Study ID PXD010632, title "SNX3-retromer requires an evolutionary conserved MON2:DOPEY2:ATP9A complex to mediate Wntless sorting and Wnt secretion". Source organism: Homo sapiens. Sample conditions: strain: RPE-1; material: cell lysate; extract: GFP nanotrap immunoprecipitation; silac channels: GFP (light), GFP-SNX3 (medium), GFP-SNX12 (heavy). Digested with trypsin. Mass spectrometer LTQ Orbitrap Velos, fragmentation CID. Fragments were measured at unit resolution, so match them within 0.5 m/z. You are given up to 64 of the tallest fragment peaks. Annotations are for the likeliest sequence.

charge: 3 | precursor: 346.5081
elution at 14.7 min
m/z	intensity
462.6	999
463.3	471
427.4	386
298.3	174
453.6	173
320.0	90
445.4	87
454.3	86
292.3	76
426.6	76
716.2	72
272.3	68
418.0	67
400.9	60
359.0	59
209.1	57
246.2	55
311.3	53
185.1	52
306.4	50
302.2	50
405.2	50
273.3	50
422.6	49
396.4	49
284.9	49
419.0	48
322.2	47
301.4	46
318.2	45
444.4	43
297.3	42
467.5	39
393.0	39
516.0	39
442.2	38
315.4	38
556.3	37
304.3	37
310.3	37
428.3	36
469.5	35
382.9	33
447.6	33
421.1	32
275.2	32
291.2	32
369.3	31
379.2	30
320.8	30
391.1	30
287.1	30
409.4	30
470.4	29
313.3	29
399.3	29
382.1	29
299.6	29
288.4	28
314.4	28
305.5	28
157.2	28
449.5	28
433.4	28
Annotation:
mz,ion
298.3,y2
322.2,b3
453.6,y7-H2O++
462.6,y7++
556.3,y4
716.2,y5
ID: LAHC[Carbamidomethyl]EELR[Label:13C(6)15N(4)] (very strong)
Cleavages seen: 4 of 7
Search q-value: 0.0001
From protein: Eukaryotic translation initiation factor 5B (EIF5B, O60841)
Position in protein: 850-857
Species: Homo sapiens